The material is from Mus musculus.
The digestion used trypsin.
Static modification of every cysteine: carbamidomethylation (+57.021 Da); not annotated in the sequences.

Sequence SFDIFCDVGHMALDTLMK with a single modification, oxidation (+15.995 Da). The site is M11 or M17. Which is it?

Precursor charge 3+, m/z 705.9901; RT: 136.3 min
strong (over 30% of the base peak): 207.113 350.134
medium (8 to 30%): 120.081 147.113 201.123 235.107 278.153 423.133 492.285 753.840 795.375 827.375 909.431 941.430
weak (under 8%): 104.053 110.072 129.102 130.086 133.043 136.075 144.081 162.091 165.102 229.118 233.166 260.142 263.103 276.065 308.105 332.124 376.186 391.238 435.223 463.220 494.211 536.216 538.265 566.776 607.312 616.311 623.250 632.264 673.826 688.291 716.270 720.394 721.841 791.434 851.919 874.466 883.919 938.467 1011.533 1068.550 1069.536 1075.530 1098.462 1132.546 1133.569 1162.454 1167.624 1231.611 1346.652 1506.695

With the modification on M11 there is a fit to y_2 at 278.153, y_4 at 492.285 and y_7 at 791.434; with it on M17 there is not. Position of the modification: M11. Written out: SFDIFCDVGHM(ox)ALDTLMK.

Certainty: near certain, 99%
Ions assigned:
104.053,immonium M
110.072,immonium H
120.081,immonium F
129.102,y_1-H2O
130.086,y_1-NH3
133.043,immonium C(cam)
147.113,y_1
201.123,int(DI-CO)
207.113,a_2
229.118,int(DI)
235.107,b_2
260.142,y_2-H2O
263.103,int(FD)
276.065,int(CD)
278.153,y_2
308.105,int(FC)
332.124,b_3-H2O
350.134,b_3
376.186,int(FDI)
391.238,y_3
423.133,int(FCD)
435.223,a_4
463.220,b_4
492.285,y_4
536.216,int(DIFC)
538.265,y_9^2
566.776,y_10^2
607.312,y_5
616.311,y_11^2
673.826,y_12^2
720.394,y_6
721.841,y_13-CH4SO^2
753.840,y_13^2
791.434,y_7
795.375,y_14-CH4SO^2
827.375,y_14^2
851.919,y_15-CH4SO^2
874.466,y_8-CH4SO
883.919,y_15^2
909.431,y_16-CH4SO^2
938.467,y_8
941.430,y_16^2
1011.533,y_9-CH4SO
1068.550,y_10-CH4SO
1075.530,y_9
1132.546,y_10
1167.624,y_11-CH4SO
1231.611,y_11
1346.652,y_12